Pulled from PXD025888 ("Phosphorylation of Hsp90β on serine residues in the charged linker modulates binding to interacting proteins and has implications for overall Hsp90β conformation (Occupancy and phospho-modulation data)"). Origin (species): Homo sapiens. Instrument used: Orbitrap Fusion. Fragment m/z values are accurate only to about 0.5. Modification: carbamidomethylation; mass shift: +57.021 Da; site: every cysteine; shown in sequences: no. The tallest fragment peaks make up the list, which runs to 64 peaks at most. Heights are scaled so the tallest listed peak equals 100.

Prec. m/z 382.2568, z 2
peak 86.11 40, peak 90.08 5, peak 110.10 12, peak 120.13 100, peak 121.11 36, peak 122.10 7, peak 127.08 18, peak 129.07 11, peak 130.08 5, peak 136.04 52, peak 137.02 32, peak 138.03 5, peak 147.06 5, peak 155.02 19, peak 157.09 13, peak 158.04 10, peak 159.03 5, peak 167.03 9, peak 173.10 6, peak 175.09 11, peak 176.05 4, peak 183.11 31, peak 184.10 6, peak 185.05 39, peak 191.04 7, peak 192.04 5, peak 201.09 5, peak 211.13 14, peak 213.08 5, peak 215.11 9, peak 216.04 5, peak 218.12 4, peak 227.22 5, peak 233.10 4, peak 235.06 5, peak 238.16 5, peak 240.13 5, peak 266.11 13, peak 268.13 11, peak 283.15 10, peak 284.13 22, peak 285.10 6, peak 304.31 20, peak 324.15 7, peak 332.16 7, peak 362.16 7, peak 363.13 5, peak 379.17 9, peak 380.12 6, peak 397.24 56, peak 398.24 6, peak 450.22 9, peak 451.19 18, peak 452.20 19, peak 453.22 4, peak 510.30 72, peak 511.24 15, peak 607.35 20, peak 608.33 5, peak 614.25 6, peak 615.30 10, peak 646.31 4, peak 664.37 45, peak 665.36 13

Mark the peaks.
| m/z | ion |
|---|---|
| 185.05 | y1 |
| 284.13 | y2 |
| 397.24 | y3 |
| 510.30 | y4 |
| 607.35 | y5 |
| 304.31 | y5²⁺ |
| 664.37 | y6 |
| 157.09 | b2 |
| 167.03 | y1-H2O |
| 266.11 | y2-H2O |
| 379.17 | y3-H2O |
| 129.07 | a2 |
| 86.11 | imm(L/I) |
| 398.24 | y3 isotope |
| 511.24 | y4 isotope |
| 608.33 | y5 isotope |
| 665.36 | y6 isotope |

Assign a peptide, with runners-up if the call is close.
VGPLLVR[Label:13C(6)15N(4)] [99%]

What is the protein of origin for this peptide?
Peroxisomal ATPase PEX6 (PEX6, Q13608), residues 120 to 126.

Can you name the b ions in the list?
b2.